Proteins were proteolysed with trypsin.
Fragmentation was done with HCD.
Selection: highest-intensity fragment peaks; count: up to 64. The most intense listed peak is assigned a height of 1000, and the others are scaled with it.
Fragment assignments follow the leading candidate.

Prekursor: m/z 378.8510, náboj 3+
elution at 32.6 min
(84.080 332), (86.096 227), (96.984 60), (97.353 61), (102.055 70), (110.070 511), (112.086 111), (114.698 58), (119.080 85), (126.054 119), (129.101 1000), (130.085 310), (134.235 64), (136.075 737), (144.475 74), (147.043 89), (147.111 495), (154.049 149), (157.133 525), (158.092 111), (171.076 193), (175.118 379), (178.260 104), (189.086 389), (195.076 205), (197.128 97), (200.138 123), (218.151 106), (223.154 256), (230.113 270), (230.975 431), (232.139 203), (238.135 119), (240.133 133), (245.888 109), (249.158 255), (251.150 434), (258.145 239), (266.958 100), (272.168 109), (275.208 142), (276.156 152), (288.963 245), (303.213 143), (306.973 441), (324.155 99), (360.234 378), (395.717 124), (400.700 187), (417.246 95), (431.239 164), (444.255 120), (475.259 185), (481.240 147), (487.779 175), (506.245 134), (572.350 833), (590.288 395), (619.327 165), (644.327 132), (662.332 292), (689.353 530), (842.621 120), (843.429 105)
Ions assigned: 175.12 [y1], 232.14 [y2], 360.23 [y3], 475.26 [y4], 238.14 [y4^2], 590.29 [y5], 689.35 [y6], 158.09 [y1-NH3], 400.70 [y7-NH3^2], 189.09 [a2], 84.08 [imm K-NH3], 102.06 [imm E], 112.09 [imm R-NH3]
Assignment: SETQVDDKGR, 95%
PTMs: none
Formula: C44H75N15O20
Calculated mass: 1133.5313 Da
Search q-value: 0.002
Neutral mass: 1133.531 Da
Residues the ladder does not order: S1-Q4